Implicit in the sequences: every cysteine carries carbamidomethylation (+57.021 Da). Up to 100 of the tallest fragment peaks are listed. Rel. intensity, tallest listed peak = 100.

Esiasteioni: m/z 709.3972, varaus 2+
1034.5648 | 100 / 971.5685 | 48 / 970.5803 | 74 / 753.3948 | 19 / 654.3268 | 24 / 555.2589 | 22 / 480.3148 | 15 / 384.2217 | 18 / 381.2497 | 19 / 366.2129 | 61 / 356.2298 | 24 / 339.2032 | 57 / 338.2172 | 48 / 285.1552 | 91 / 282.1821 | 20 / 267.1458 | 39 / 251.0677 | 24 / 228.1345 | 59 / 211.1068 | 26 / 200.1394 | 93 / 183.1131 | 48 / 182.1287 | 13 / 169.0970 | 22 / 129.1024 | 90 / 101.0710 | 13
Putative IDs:
- QVGVPALVVFM[+15.9949]NK	0.99
Modified residues: oxidation on M11 | Chemical formula: C65H108N16O17S | Calculated monoisotopic mass: 1416.7799 Da | Mass error: -0.0 ppm | Explained intensity: 71% | Cleavages seen: 6 of 12 | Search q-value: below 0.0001 | Protein match: Elongation factor Tu (tufA, Q99QM0) | Neutral mass: 1416.780 Da | Residues the ladder does not order: Q1-V2, P5-L7, F10-K13
Peaks accounted for:
| m/z | ion |
|---|---|
| 101.0710 | a1 |
| 129.1024 | y1-H2O |
| 169.0970 | internal PA |
| 200.1394 | a2 |
| 211.1068 | b2-NH3 |
| 228.1345 | b2 |
| 267.1458 | b3-H2O |
| 282.1821 | internal PAL |
| 285.1552 | b3 |
| 356.2298 | a4 |
| 366.2129 | b4-H2O |
| 381.2497 | internal VPAL |
| 384.2217 | b4 |
| 480.3148 | internal PALVV |
| 555.2589 | y4 |
| 654.3268 | y5 |
| 753.3948 | y6 |
| 1034.5648 | y9 |

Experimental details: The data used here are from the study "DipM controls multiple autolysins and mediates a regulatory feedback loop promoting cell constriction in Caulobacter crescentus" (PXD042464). The sample was taken from Caulobacter vibrioides. Experimental condition: strain: NA1000 derivative; material: cells; extract: anti-FLAG co-immunoprecipitation after formaldehyde crosslinking. For digestion, trypsin was used. The spectra come from Q Exactive Plus, and fragmentation was by HCD.